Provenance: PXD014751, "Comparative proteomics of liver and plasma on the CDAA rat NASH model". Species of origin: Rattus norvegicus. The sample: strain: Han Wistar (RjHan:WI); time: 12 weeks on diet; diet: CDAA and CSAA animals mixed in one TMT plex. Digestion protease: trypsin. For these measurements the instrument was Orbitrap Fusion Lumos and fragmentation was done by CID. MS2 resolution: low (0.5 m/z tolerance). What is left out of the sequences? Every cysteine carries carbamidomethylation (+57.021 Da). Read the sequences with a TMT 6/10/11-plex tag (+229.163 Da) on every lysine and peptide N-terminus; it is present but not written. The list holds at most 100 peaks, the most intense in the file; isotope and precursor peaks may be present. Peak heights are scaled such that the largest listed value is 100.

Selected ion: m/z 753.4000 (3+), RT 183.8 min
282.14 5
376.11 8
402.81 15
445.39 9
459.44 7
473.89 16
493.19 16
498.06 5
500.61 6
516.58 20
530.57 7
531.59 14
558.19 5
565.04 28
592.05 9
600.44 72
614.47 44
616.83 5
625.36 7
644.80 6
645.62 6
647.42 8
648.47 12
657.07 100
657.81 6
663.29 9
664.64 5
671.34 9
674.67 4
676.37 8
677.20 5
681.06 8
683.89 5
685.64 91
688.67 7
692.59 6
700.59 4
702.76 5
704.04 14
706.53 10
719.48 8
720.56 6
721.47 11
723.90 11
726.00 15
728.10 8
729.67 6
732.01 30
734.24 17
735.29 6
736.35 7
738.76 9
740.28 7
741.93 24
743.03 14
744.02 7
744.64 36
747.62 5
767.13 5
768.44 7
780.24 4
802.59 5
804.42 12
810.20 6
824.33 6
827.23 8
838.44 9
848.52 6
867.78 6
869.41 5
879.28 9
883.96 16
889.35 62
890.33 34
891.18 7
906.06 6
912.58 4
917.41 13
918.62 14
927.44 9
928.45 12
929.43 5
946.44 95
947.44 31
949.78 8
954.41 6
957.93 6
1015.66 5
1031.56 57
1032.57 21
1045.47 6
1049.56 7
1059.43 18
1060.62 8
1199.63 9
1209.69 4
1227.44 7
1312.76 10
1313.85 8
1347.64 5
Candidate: QEAFVLNPAIGPEGLSGSSR
Confidence in the match: very likely, 90%
Chemical formula: C96[13C]4H161N26[15N]O32
Monoisotopic mass: 2257.1906 Da
Explained intensity: 59%
Bond coverage: 12 of 19
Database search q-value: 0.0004
Species: Rattus norvegicus
Measured neutral mass: 2257.178 Da
Residues the ladder does not order: Q1-A3, F4-V5, P8-A9, G17-R20
Assignments:
493.19 → y5
663.29 → y7
889.35 → y9
445.39 → y9^2
946.44 → y10
473.89 → y10^2
1059.43 → y11
614.47 → y13^2
671.34 → y14^2
728.10 → y15^2
558.19 → b3
804.42 → b5
402.81 → b5^2
917.41 → b6
1031.56 → b7
1199.63 → b9
600.44 → b9^2
1312.76 → b10
657.07 → b10^2
685.64 → b11^2
734.24 → b12^2
827.23 → b14^2
883.96 → b15^2
927.44 → b16^2
928.45 → y10-H2O
676.37 → b11-H2O^2
890.33 → y9 M+1
947.44 → y10 M+1
1032.57 → b7 M+1
1060.62 → y11 M+1
1313.85 → b10 M+1